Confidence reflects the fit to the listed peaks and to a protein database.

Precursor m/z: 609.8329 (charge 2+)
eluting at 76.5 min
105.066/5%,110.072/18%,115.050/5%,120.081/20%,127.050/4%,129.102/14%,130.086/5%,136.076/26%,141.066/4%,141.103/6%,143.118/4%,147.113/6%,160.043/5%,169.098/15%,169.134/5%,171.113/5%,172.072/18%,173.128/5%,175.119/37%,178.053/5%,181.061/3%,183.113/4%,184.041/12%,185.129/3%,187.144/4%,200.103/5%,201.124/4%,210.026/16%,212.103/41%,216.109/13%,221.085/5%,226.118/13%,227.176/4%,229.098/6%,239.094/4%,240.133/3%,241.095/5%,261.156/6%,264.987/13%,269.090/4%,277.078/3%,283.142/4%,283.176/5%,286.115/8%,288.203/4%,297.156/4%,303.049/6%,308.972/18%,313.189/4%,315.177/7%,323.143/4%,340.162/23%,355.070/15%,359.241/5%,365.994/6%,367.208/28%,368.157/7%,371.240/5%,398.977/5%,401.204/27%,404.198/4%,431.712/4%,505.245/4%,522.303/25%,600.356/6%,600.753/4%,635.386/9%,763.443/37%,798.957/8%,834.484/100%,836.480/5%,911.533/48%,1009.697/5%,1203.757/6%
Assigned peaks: 115.05 is b2+, 136.08 is imm Y, 172.07 is b3+, 175.12 is y1+, 269.09 is b4-NH3+, 286.12 is b4+, 288.20 is y2+, 313.19 is int(AQI), 359.24 is y3+, 368.16 is b5-NH3+, 522.30 is y4+, 635.39 is y5+, 763.44 is y6+, 834.48 is y7+
ID: GGGNVAQIYAIR
Confidence in the match: very strong, 99%
Competing matches: -
Mods: none | Precursor error: -0.3 ppm | Explained intensity: 35% | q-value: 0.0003 | Measured neutral mass: 1217.651 Da

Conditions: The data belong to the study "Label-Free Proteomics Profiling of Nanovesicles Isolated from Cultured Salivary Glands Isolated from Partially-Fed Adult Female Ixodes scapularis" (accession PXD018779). Species of origin: Ixodes scapularis. Sample details: material: salivary gland extracellular vesicles; time: partially fed adult female, 24 hours ex vivo culture; medium: L15C300 vesicle-free medium; extract: sucrose gradient vesicle fraction. Peptides were produced with trypsin as the protease. Spectrometer: Q Exactive HF.